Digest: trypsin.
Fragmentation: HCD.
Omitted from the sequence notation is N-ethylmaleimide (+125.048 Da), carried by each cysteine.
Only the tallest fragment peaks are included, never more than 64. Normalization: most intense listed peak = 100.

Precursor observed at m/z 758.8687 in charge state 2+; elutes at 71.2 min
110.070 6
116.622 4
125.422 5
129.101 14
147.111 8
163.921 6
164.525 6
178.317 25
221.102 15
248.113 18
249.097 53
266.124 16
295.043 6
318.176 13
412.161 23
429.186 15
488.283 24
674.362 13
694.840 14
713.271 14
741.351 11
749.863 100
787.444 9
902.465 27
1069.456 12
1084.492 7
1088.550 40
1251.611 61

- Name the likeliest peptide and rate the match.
  QHYWDLWGLGNK
ID confidence: 0.99

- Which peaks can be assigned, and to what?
  749.863 precursor-H2O²⁺ | 1251.611 y(10) | 249.097 b(2)-NH3 | 1088.550 y(9) | 902.465 y(8) | 488.283 y(5) | 412.161 b(3)-NH3 | 248.113 b(2)-H2O | 266.124 b(2) | 429.186 b(3) | 694.840 y(11)²⁺ | 129.101 y(1)-H2O | 713.271 b(5)-NH3 | 674.362 y(6) | 318.176 y(3) | 1069.456 b(8)-NH3 | 787.444 y(7) | 147.111 y(1) | 110.070 imm. H

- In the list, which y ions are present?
  y1, y3, y5, y6, y7, y8, y9, y10 and y11.

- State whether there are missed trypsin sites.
  Missed sites: 0.

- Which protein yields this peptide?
  Fatty acid synthase subunit alpha (FAS1, A0A2Z6EZ44, Rhodotorula toruloides), residues 67 to 78; the same sequence is also encoded elsewhere (other genes: 2).

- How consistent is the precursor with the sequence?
  The mass error is -2.0 ppm, as the calculated m/z is 758.8702.